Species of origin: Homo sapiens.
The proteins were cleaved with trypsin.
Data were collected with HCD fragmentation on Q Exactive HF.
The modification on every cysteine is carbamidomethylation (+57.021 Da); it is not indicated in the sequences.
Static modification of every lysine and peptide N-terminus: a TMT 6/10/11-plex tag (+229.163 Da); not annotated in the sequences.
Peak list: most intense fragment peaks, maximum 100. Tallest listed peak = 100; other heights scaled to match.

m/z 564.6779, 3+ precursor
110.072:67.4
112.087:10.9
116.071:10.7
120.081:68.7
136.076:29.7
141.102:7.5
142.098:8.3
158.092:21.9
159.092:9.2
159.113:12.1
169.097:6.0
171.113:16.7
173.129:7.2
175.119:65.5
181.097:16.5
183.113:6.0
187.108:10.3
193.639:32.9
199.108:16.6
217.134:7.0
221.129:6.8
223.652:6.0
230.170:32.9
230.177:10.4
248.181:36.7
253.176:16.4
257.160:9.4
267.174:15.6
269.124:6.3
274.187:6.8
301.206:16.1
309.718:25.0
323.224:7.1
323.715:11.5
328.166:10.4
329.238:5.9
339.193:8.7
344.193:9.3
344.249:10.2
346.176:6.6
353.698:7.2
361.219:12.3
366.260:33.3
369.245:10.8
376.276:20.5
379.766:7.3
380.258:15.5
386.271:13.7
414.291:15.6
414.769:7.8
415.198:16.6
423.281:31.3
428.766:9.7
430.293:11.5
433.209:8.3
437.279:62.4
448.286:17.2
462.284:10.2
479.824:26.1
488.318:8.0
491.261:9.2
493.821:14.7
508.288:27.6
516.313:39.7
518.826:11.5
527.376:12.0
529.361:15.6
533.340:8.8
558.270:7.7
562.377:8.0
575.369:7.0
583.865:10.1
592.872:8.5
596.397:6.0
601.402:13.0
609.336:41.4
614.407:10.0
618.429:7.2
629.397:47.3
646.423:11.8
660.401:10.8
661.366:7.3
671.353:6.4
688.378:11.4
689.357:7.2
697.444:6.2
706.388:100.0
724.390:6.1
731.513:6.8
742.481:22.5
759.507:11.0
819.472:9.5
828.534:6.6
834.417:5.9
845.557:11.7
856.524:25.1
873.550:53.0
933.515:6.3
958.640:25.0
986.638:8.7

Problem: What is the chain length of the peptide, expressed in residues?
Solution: It has 12 residues.

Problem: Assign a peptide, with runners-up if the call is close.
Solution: RFILNLPTFSVR, probability 0.99

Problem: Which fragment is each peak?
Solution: 112.087 (immonium R-NH3), 120.081 (immonium F), 158.092 (y1-NH3), 159.113 (int. SV-CO), 169.097 (int. SV-H2O), 171.113 (int. PT-CO), 175.119 (y1), 181.097 (int. PT-H2O), 187.108 (int. SV), 193.639 (b1++), 199.108 (int. PT), 230.170 (whole tag), 257.160 (y2-NH3), 267.174 (b2++), 274.187 (y2), 323.715 (b3++), 328.166 (int. PTF-H2O), 344.193 (y3-NH3), 346.176 (int. PTF), 353.698 (y6++), 361.219 (y3), 380.258 (b4++), 386.271 (b1), 428.766 (b5-NH3++), 433.209 (int. PTFS), 437.279 (b5++), 491.261 (y4-NH3), 493.821 (b6++), 508.288 (y4), 516.313 (b2-NH3), 533.340 (b2), 583.865 (b8-H2O++), 592.872 (b8++), 609.336 (y5), 618.429 (a3), 629.397 (b3-NH3), 646.423 (b3), 688.378 (y6-H2O), 689.357 (y6-NH3), 706.388 (y6), 731.513 (a4), 742.481 (b4-NH3), 759.507 (b4), 819.472 (y7), 845.557 (a5), 856.524 (b5-NH3), 873.550 (b5), 933.515 (y8), 958.640 (a6), 986.638 (b6)

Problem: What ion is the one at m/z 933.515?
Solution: The peak at m/z 933.515 is assigned to y8, which represents the last 8 residues (NLPTFSVR), charge 1+.

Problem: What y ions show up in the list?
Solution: y1, y2, y3, y4, y5, y6, y7 and y8.

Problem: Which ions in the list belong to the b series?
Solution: b1, b2, b3, b4, b5, b6 and b8.

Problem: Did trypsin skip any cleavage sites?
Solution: missed=1; after R1.